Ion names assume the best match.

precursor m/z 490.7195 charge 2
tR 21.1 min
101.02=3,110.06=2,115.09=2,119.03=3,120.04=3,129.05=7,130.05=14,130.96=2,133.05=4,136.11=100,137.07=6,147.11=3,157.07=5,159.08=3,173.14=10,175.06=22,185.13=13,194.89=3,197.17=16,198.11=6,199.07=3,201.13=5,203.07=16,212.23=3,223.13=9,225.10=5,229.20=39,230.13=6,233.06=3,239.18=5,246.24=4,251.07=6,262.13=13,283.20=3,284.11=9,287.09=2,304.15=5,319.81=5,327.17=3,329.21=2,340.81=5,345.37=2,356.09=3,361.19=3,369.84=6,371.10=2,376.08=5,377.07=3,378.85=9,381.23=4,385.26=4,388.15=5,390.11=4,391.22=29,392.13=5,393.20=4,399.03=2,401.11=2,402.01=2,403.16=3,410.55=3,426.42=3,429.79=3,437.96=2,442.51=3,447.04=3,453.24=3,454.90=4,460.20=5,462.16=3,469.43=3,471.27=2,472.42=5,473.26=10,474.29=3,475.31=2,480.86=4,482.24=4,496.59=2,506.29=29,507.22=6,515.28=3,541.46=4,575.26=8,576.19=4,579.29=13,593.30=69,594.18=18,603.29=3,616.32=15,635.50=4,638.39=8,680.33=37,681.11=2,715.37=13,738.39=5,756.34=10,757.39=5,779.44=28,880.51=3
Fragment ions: 175.06 y1; 304.15 y2; 391.22 y3; 506.29 y4; 593.30 y5; 756.34 y6; 378.85 y6++; 225.10 b2; 388.15 b3; 575.26 y5-H2O; 371.10 b3-NH3; 197.17 a2; 136.11 imm Y; 392.13 y3 isotope; 507.22 y4 isotope; 594.18 y5 isotope; 757.39 y6 isotope
Match: [Gln->pyro-Glu]-QLYSDSER (99%)
Modifications: cyclisation to pyroglutamate on the N-terminus | Theoretical neutral mass: 979.4247 Da | Intensity explained: 41% | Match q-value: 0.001 | Protein: Stage 0 sporulation protein A homolog (Ccel_2425, B8I5L9) | Position in protein: 121-128 | Residues whose order the peaks leave open: Q1-L2

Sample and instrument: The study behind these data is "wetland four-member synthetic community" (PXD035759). The sample: organism: Ruminiclostridium cellulolyticum + Desulfovibrio vulgaris + Methanospirillum hungatei + Methanosaeta concilii; strain: H10 + Hildenborough + JF-1 + GP6; material: cells (quad-culture cell pellet); medium: modified VM medium with 10 g/L cellulose. The digest was prepared with trypsin. Acquired on LTQ Orbitrap Elite with HCD. The fragment scans are low resolution (about ±0.5 m/z).